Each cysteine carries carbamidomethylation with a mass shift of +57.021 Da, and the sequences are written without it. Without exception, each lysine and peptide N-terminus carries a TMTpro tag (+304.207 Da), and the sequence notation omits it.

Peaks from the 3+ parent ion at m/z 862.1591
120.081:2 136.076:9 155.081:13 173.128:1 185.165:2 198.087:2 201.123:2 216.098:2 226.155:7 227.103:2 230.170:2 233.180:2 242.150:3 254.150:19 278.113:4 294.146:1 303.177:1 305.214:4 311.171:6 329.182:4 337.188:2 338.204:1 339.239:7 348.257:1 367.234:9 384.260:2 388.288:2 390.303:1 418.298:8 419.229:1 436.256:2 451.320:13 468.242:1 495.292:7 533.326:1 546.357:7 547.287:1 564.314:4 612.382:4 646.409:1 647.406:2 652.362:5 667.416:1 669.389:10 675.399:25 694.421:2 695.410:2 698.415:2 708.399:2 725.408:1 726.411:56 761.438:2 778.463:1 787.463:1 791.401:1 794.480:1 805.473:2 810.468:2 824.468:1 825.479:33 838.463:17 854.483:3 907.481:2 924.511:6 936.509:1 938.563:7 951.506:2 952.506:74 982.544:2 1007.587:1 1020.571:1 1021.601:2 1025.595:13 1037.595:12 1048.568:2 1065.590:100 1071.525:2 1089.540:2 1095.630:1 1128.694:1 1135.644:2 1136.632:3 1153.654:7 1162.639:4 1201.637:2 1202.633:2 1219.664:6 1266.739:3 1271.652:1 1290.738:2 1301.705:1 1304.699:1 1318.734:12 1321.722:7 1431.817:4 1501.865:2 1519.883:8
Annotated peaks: 451.320: y_1, 669.389: y_2, 726.411: y_3, 825.479: y_4, 938.563: y_5, 1025.595: y_6, 1153.654: y_7, 1266.739: y_8, 1519.883: y_11, 418.298: b_1, 546.357: b_2, 675.399: b_3, 838.463: b_4, 952.506: b_5, 1065.590: b_6, 1162.639: b_7, 1219.664: b_8, 1318.734: b_9, 1431.817: b_10, 652.362: y_2-NH3, 708.399: y_3-H2O, 1007.587: y_6-H2O, 1135.644: y_7-H2O, 1136.632: y_7-NH3, 1501.865: y_11-H2O, 1048.568: b_6-NH3, 1202.633: b_8-NH3, 1301.705: b_9-NH3, 390.303: a_1, 647.406: a_3, 810.468: a_4, 924.511: a_5, 1037.595: a_6, 1290.738: a_9, 155.081: internal PG, 173.128: internal SL-CO, 198.087: internal QS-H2O, 201.123: internal SL, 216.098: internal QS, 242.150: internal IQ, 254.150: internal PGV, 278.113: internal YN, 311.171: internal IQS-H2O, 329.182: internal IQS, 367.234: internal IPGV, 495.292: internal PGVIQ, 136.076: Imm-Y, 305.214: cleaved tag
Putative peptide: LQEYNIPGVIQSLVGW(+31.99)K (0.90)
Intensity explained: 85%
Residues the ladder does not order: none

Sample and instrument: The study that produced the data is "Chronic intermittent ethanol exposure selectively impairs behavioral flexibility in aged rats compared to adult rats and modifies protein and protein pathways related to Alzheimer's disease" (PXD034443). Source species: Rattus norvegicus. Protease: trypsin. The instrument was Q Exactive HF.